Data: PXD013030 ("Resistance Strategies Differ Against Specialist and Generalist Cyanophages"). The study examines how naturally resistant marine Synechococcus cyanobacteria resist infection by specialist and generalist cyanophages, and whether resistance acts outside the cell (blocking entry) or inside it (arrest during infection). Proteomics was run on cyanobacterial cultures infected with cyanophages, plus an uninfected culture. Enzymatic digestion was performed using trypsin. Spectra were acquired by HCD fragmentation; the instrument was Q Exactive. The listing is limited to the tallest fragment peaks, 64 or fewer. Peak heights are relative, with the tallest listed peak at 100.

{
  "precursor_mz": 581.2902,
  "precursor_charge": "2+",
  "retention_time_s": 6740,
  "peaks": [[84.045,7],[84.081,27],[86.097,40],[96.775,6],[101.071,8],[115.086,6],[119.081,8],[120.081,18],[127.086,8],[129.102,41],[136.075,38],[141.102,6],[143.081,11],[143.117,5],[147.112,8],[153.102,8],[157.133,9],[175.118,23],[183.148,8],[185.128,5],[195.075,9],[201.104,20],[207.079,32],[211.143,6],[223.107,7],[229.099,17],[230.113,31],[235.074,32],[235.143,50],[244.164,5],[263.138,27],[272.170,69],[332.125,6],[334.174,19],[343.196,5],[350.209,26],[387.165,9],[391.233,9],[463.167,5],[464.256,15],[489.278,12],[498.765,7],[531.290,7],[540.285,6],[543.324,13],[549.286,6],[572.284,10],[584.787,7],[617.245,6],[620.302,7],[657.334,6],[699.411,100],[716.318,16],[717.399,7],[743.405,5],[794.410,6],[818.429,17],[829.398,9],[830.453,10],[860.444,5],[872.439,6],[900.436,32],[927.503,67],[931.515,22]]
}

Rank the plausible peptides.
- M[+15.9949]SPMPISVQR - firm

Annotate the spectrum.
y1 +R	175.12
y4 +SVQ	489.28
y6 +PI	699.41
y6++	350.21
y7 +M	830.45
y8 +P	927.50
y8++	464.26
b2 +M[+15.9949]S	235.07
b3 +P	332.13
b4 +M	463.17
y9-H2O++	498.77
a2	207.08
prec-CH4SO++	549.29
prec-H2O++	572.28
Imm-Q-NH3	84.05
Imm-L/I	86.10
Imm-Q	101.07